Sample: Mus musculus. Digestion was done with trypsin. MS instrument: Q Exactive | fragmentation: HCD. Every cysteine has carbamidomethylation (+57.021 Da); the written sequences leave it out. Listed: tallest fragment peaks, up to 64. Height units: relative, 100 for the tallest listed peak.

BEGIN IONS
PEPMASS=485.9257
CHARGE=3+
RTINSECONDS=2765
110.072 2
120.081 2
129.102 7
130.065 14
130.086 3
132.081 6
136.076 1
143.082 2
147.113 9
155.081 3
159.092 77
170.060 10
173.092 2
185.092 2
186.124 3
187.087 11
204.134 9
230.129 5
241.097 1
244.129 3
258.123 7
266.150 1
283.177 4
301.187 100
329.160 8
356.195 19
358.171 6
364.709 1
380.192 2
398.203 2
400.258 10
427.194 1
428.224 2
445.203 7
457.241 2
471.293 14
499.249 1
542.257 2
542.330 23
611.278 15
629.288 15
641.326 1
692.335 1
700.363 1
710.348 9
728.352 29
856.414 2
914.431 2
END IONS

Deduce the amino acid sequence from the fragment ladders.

Precursor: m/z 485.9257; charge: 3+; neutral mass: 1454.755 Da.

y series, read from the C-terminus, beginning at water plus a proton (19.018):
y1 147.113: +128.095 = K
y2 204.134: +57.021 = G
y3 301.187: +97.053 = P
y4 400.258: +99.071 = V
y5 471.293: +71.035 = A
y6 542.330: +71.037 = A
How far from the last y ion to MH+? 913.43 = residues left unassigned

Take a proton (1.007) as the start and read the b series from the N-terminus:
b(n) 358.171: +357.164 = residues left unassigned
b(n) 445.203: +87.032 = S
b(n) 542.257: +97.054 = P
b(n) 629.288: +87.031 = S
b(n) 728.352: +99.064 = V
b(n) 914.431: +186.079 = W

Partial sequence: (357.164 Da)SPSVWAAVPGK.

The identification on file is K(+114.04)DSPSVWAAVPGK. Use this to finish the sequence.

The gap of 357.164 is K(+114.04)D, calculated 357.165.
Total: 1454.752 Da calculated, 1454.755 Da from the precursor.

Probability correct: 0.99
Ion assignments: 147.113 = y1; 204.134 = y2; 301.187 = y3; 400.258 = y4; 471.293 = y5; 542.330 = y6; 364.709 = y7(2+); 358.171 = b2; 445.203 = b3; 542.257 = b4; 629.288 = b5; 728.352 = b6; 914.431 = b7; 129.102 = y1-H2O; 130.086 = y1-NH3; 186.124 = y2-H2O; 283.177 = y3-H2O; 356.195 = y7-NH3(2+); 427.194 = b3-H2O; 611.278 = b5-H2O; 710.348 = b6-H2O; 700.363 = a6; 143.082 = internal AA; 155.081 = internal PG; 185.092 = internal SP; 230.129 = internal WA-CO; 258.123 = internal WA; 329.160 = internal WAA; 159.092 = imm(W)